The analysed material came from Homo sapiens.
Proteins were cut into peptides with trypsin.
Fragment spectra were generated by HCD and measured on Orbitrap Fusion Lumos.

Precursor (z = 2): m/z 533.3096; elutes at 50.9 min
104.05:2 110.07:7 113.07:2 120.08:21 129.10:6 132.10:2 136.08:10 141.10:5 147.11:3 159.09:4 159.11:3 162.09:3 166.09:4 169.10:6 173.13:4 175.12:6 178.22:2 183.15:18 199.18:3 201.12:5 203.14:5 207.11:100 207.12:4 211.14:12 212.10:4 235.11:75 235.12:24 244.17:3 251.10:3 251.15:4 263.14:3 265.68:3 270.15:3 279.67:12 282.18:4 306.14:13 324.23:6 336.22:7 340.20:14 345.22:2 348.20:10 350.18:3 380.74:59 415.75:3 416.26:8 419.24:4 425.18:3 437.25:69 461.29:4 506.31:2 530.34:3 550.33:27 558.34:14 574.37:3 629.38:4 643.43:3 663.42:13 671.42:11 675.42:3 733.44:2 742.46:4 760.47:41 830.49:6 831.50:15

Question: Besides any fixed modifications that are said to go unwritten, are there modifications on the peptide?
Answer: No, there is none to report.

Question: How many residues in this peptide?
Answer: The peptide is 10 residues long.

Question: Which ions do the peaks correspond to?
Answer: 207.11 [a2], 235.11 [b2], 437.25 [y4], 380.74 [y7^2], 760.47 [y7], 550.33 [y5], 235.12 [internal PH], 120.08 [immonium F], 183.15 [internal PI-CO], 831.50 [y8], 340.20 [y3], 558.34 [internal PILPH], 306.14 [b3], 663.42 [y6], 211.14 [internal PI], 671.42 [internal PILPHL], 348.20 [internal LPH], 416.26 [y8^2], 110.07 [immonium H], 169.10 [internal AP], 324.23 [internal PIL], 141.10 [internal AP-CO], 203.14 [y2], 251.15 [internal HL], 461.29 [internal ILPH], 282.18 [internal API], 419.24 [y4-H2O], 207.12 [internal PH-CO]

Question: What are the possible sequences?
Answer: SFAPILPHLA (prob. 99%)

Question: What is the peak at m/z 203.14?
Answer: m/z 203.14 is assigned as y2, that is, the last 2 residues (LA), charge 1+.

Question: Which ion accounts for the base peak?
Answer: The peak at m/z 207.11 comes from a2, that is, the first 2 residues (SF), charge 1+, minus CO.

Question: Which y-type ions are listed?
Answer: y2, y3, y4, y5, y6, y7 and y8.

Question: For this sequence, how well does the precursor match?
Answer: Theoretical m/z 533.3082; mass error +2.6 ppm.